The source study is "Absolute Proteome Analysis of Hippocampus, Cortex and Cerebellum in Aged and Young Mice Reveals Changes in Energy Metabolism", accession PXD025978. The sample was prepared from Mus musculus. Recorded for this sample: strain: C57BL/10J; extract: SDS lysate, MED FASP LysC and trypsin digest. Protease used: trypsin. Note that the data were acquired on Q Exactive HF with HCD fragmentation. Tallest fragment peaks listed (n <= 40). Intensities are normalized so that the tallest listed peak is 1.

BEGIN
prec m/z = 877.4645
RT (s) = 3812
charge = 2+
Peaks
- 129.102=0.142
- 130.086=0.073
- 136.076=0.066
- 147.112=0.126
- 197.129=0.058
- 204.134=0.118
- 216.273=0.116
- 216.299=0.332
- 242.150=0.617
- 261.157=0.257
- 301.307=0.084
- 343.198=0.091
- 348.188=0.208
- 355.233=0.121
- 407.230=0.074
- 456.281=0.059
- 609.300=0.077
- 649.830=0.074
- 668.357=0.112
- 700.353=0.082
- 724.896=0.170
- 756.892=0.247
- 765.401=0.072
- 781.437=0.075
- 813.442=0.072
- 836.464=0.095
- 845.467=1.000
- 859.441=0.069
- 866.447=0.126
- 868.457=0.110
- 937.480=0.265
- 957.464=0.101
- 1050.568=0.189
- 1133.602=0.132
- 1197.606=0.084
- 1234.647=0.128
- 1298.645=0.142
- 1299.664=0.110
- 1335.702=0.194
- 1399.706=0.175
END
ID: GAILTTM[+15.9949]LATRNFSGGK
Confidence: 0.99
PTMs: oxidation on M7; Calculated mass: 1752.9193 Da; Mass error: -2.7 ppm; Matched intensity: 81%; Backbone bonds with an ion: 14 of 16; Source protein: Calcium/calmodulin-dependent protein kinase type II subunit alpha (Camk2a, P11798); Protein's organism: Mus musculus
Fragment annotation: 147.112 -> y1, 204.134 -> y2, 261.157 -> y3, 348.188 -> y4, 609.300 -> y6, 765.401 -> y7, 866.447 -> y8, 937.480 -> y9, 1050.568 -> y10, 1197.606 -> y11, 1298.645 -> y12, 649.830 -> y12^2, 1399.706 -> y13, 700.353 -> y13^2, 756.892 -> y14^2, 813.442 -> y15^2, 242.150 -> b3, 355.233 -> b4, 456.281 -> b5, 129.102 -> y1-H2O, 130.086 -> y1-NH3, 1133.602 -> y11-CH4SO, 1234.647 -> y12-CH4SO, 1335.702 -> y13-CH4SO, 668.357 -> y13-CH4SO^2, 724.896 -> y14-CH4SO^2, 781.437 -> y15-CH4SO^2, 845.467 -> prec-CH4SO^2, 868.457 -> prec-H2O^2